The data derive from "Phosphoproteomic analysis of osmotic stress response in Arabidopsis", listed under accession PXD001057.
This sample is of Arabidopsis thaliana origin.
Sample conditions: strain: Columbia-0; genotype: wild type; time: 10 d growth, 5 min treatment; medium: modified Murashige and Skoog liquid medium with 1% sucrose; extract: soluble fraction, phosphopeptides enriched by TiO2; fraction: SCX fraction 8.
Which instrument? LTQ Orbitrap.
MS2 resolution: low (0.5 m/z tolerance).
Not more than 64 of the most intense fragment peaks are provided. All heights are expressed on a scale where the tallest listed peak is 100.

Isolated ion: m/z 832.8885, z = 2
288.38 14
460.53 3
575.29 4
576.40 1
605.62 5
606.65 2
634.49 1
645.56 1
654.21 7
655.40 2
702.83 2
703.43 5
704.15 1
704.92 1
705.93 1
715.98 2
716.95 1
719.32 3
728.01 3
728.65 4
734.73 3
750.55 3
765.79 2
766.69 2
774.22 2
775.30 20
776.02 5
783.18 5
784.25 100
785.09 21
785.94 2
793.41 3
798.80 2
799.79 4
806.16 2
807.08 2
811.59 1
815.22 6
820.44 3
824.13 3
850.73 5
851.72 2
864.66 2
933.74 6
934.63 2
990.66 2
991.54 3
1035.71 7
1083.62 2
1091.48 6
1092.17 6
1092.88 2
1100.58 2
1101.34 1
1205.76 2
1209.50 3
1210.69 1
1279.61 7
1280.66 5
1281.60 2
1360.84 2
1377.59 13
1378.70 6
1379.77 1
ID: FLTQSGT[Phospho]FKDGDLR [speculative] / FLT[Phospho]QSGTFKDGDLR [speculative] / FLTQS[Phospho]GTFKDGDLR [speculative]
The peaks do not settle the modification site.
Precursor neutral mass: 1663.762 Da
Peak assignments under the best match:
y2 +LR 288.38
y5 +DGD 575.29
y6 +K 703.43
y12^2 702.83
b7 815.22
b12 1377.59
y9-H3PO4 990.66
b8-H3PO4 864.66
b12-H3PO4 1279.61
p-H3PO4^2 784.25
p-H2O^2 824.13
y5 isotope 576.40
b12-H3PO4 isotope 1280.66
b12 isotope 1378.70